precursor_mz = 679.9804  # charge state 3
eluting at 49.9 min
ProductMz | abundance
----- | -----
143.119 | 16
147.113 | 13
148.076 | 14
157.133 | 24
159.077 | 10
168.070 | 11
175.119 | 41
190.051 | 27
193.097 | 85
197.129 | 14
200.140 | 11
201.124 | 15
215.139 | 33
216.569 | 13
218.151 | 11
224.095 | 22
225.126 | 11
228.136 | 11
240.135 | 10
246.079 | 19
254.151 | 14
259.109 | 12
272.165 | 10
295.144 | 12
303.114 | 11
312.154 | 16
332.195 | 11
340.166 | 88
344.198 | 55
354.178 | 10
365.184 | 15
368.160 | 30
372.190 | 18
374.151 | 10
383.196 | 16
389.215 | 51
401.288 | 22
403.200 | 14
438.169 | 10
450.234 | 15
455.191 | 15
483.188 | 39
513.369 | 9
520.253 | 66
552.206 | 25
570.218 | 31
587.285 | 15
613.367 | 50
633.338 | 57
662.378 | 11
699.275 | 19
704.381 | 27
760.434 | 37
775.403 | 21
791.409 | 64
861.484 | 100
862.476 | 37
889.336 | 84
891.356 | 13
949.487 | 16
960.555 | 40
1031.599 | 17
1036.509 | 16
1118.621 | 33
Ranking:
* [+57.0215]-YFDSFGDLSSASAIMGNAK - leaning
Fragment matches:
y1: 147.113
internal-SA: 159.077
a1: 193.097
y2-H2O: 200.140
y2-NH3: 201.124
y2: 218.151
internal-MGN: 303.114
y3: 332.195
a2: 340.166
b2: 368.160
y4-NH3: 372.190
internal-MGNA: 374.151
y4: 389.215
internal-SAIM: 403.200
a3: 455.191
b3: 483.188
y5: 520.253
b4-H2O: 552.206
b4: 570.218
y6: 633.338
b5-H2O: 699.275
y7: 704.381
y8: 791.409
b7: 889.336
y10: 949.487
y11: 1036.509

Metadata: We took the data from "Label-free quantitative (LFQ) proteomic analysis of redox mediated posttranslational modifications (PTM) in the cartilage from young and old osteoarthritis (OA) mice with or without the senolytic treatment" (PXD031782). The sample derives from Mus musculus. The sample: strain: C57BL/6; material: knee joint cartilage; health: osteoarthritis (anterior cruciate ligament transection). Proteins were proteolysed with trypsin. Which instrument? Q Exactive HF.